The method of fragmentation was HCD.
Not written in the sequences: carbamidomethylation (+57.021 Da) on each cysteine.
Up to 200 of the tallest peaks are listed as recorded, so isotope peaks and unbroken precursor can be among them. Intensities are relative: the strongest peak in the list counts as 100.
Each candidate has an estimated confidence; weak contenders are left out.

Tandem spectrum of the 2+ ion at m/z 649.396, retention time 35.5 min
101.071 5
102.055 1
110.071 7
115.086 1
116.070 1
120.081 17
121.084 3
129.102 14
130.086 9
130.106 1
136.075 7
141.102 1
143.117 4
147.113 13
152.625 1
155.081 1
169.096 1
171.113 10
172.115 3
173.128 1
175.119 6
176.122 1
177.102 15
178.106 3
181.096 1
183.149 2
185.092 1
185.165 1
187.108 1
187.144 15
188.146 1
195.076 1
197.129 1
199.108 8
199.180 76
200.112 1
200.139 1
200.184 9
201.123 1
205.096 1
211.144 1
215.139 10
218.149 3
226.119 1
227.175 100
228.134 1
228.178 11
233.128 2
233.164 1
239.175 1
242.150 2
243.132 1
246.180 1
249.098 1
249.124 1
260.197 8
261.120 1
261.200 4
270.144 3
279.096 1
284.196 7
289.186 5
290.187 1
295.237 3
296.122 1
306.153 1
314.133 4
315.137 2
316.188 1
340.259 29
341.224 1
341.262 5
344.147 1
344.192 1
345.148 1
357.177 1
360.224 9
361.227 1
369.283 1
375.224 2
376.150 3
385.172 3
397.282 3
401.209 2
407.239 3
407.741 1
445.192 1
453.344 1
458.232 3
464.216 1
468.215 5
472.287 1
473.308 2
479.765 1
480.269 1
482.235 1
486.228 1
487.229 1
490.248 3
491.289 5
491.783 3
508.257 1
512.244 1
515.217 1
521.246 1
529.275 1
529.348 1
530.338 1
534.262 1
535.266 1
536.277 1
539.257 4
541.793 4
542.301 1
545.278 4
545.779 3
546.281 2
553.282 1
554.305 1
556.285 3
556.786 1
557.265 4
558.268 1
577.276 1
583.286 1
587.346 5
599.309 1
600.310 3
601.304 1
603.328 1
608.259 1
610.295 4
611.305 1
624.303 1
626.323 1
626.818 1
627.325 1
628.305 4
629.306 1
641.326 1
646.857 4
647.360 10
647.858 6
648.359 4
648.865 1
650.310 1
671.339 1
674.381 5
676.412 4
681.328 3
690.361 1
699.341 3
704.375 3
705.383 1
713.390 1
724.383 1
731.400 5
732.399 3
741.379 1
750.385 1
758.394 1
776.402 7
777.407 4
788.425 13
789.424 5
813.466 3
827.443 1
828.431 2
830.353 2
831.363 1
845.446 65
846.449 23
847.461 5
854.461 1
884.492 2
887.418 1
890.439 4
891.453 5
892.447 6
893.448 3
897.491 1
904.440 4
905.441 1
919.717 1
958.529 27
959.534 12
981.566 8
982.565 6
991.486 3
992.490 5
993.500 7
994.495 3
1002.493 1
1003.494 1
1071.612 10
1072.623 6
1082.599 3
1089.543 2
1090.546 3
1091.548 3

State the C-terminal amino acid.
Lysine (K)

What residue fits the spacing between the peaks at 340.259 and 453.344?
The step is 113.085; leucine or isoleucine (L/I) has residue mass 113.084 and matches it.

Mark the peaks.
147.11 (y1); 218.15 (y2); 289.19 (y3); 360.22 (y4); 473.31 (y5); 587.35 (y7); 674.38 (y8); 731.40 (y9); 788.43 (y10); 845.45 (y11); 958.53 (y12); 479.77 (y12++); 1071.61 (y13); 227.18 (b2); 340.26 (b3); 453.34 (b4); 129.10 (y1-H2O); 130.09 (y1-NH3); 200.14 (y2-H2O); 201.12 (y2-NH3); 713.39 (y9-H2O); 827.44 (y11-H2O); 199.18 (a2); 143.12 (IG-CO internal); 171.11 (IG internal); 228.13 (IGG internal); 242.15 (GLA internal); 284.20 (IIG internal); 397.28 (IIIG internal); 130.11 (y1-H2O iso1); 172.12 (IG internal iso1); 200.18 (a2 iso1); 228.18 (b2 iso1); 290.19 (y3 iso1); 341.26 (b3 iso1); 361.23 (y4 iso1); 732.40 (y9 iso1); 789.42 (y10 iso1); 846.45 (y11 iso1); 959.53 (y12 iso1); 1072.62 (y13 iso1)

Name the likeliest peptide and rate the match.
#1 LIIIGGGSGGLAAAK 0.99

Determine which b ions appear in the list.
b2, b3 and b4.

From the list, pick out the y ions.
y1, y2, y3, y4, y5, y7, y8, y9, y10, y11, y12 and y13.

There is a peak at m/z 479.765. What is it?
m/z: 479.765 | Ion: y12++ | Description: the last 12 residues (IGGGSGGLAAAK), charge 2+